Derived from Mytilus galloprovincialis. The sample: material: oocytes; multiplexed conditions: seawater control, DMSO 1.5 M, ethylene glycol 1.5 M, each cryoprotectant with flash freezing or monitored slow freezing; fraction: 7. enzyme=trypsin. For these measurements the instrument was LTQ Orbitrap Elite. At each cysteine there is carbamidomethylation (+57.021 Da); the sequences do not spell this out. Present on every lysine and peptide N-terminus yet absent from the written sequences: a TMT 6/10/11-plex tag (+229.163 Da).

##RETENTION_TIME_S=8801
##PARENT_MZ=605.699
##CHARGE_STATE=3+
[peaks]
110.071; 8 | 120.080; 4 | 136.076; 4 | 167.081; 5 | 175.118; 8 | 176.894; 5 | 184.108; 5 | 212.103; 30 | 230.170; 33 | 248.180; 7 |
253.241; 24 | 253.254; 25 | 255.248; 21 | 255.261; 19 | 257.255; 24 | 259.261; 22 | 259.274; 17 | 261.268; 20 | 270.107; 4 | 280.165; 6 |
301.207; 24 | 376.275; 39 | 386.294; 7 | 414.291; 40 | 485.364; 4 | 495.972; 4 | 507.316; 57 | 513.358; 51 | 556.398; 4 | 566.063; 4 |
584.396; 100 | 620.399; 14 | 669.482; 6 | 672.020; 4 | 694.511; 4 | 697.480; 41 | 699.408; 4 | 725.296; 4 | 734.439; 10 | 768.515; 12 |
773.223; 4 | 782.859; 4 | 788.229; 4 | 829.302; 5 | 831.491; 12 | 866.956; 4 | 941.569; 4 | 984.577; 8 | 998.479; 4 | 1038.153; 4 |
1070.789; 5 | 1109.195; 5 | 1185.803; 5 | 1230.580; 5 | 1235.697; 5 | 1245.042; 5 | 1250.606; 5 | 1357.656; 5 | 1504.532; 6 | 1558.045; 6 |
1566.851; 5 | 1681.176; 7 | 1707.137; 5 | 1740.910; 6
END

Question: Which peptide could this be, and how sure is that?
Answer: AIVALATDPNIMK - 99%

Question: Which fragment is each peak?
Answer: 584.396 [b4]; 507.316 [y2]; 513.358 [b3]; 697.480 [b5]; 414.291 [b2]; 376.275 [y1]; 230.170 [intact tag]; 212.103 [int(PN)]; 301.207 [b1]; 620.399 [y3]; 768.515 [b6]; 831.491 [y5]; 734.439 [y4]; 386.294 [a2]; 669.482 [a5]; 184.108 [int(PN-CO)]; 485.364 [a3]; 556.398 [a4]

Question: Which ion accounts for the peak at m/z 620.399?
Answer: m/z 620.399, ion y3, the last 3 residues (IMK), charge 1+.

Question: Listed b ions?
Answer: b1, b2, b3, b4, b5 and b6.

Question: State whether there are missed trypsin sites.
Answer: The peptide contains none.

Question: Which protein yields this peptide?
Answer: Dehydrogenase/reductase SDR family member 1 (MGAL_10B080581, A0A8B6BVJ9), residues 250 to 262 (not unique: other genes encoding it, 2).